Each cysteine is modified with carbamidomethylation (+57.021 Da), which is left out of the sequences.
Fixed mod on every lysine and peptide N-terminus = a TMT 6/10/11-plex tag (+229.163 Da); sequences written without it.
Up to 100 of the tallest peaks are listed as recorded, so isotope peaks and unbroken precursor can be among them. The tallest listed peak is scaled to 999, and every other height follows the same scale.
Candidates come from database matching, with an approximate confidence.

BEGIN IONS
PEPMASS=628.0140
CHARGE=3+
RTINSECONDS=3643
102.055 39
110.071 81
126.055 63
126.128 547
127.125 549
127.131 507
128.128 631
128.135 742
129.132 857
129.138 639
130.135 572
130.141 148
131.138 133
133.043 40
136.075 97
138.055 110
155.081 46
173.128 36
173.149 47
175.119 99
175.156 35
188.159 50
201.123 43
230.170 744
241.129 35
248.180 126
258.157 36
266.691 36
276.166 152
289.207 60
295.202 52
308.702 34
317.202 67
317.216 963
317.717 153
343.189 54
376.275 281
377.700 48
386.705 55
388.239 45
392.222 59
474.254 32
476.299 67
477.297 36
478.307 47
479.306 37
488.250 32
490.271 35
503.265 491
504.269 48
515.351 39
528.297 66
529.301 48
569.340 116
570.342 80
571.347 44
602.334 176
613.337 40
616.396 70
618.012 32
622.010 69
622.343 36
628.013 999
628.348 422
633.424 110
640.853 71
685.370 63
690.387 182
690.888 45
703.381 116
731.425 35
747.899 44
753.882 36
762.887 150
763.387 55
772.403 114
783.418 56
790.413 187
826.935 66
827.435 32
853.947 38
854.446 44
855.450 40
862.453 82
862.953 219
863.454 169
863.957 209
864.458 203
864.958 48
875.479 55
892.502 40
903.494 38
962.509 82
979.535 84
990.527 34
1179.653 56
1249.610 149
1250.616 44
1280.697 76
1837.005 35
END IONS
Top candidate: SADVTSLSGSDTRK
Match probability: 0.99
Alternative assignments: none found
Elemental formula: C72[13C]8H138N20[15N]2O29; Monoisotopic mass: 1881.0209 Da; Precursor error: -0.4 ppm; Share of listed intensity explained: 78%; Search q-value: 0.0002; Source protein: Phosphatidylinositol 4-phosphate 3-kinase C2 domain-containing subunit alpha (Pik3c2a, Q61194); Position in protein: 615-628; Protein's organism: Mus musculus; Observed mass: 1881.020 Da
Fragment ions:
376.275 → y1
266.691 → y2^2
633.424 → y3
317.216 → y3^2
892.502 → y6
979.535 → y7
490.271 → y7^2
1179.653 → y9
1280.697 → y10
640.853 → y10^2
690.387 → y11^2
747.899 → y12^2
783.418 → y13^2
317.202 → b1
388.239 → b2
503.265 → b3
602.334 → b4
703.381 → b5
790.413 → b6
903.494 → b7
990.527 → b8
1249.610 → b11
753.882 → b13^2
515.351 → y2-17
616.396 → y3-17
308.702 → y3-17^2
731.425 → y4-17
875.479 → y6-17
962.509 → y7-17
685.370 → b5-18
772.403 → b6-18
289.207 → a1
622.010 → prec-18^3
628.013 → prec^3
173.128 → VT-28 internal
201.123 → VT internal
258.157 → TR internal
230.170 → intact tag
126.128 → reporter ion
127.125 → reporter ion
127.131 → reporter ion
128.128 → reporter ion
128.135 → reporter ion
129.132 → reporter ion
129.138 → reporter ion
130.135 → reporter ion
130.141 → reporter ion
131.138 → reporter ion
317.717 → y3^2 M+1
504.269 → b3 M+1
622.343 → prec-18^3 M+1
628.348 → prec^3 M+1
690.888 → y11^2 M+1
1250.616 → b11 M+1

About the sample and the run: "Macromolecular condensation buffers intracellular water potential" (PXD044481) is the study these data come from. The sample was obtained from Mus musculus. Sample conditions: material: primary lung fibroblasts; tmt channels: control, hypoosmotic, hyperosmotic, low temperature, high temperature (duplicates) mixed in one run. For digestion, trypsin was used. Data were collected with HCD fragmentation on Q Exactive.